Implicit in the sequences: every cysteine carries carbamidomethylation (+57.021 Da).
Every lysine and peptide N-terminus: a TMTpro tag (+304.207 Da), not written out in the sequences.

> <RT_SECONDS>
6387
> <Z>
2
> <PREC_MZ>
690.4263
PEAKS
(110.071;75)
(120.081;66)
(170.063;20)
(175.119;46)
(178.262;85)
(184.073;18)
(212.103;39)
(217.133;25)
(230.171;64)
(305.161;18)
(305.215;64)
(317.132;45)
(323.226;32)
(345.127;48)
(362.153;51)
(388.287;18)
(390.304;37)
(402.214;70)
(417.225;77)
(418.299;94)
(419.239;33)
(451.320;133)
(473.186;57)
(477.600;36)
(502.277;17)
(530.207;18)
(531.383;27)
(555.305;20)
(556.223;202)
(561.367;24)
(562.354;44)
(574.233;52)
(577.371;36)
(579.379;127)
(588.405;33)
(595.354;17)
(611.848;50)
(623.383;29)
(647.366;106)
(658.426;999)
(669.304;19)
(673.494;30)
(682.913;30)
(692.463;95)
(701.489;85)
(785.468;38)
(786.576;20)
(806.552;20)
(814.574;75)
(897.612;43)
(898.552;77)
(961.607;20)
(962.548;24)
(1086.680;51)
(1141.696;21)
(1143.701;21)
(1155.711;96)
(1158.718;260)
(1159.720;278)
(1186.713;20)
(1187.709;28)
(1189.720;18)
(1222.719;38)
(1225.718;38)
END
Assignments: 175.12 (y1), 419.24 (y3), 962.55 (y8), 418.30 (b1), 531.38 (b2), 588.41 (b3), 701.49 (b4), 814.57 (b5), 961.61 (b6), 305.16 (y2-NH3), 402.21 (y3-NH3), 502.28 (y4-CH4SO), 785.47 (y7-CH4SO), 898.55 (y8-CH4SO), 897.61 (b6-CH4SO), 1187.71 (b8-H2O), 390.30 (a1), 673.49 (a4), 786.58 (a5), 658.43 (p-CH4SO++), 120.08 (immonium F), 305.22 (whole tag)
First choice: LLGLLM[Oxidation]PFR 90%
Mods: oxidation on M6; Monoisotopic mass: 1378.8331 Da; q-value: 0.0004; Protein match: [Pyruvate dehydrogenase [acetyl-transferring]]-phosphatase 1, mitochondrial (Pdp1, Q3UV70); Location: 343-351; Taxon: Mus musculus

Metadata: This sample is of Mus musculus origin. Conditions of this sample: material: heart. The protease used was trypsin. The peptide ions were fragmented by HCD; the mass spectrometer was Orbitrap Fusion Lumos.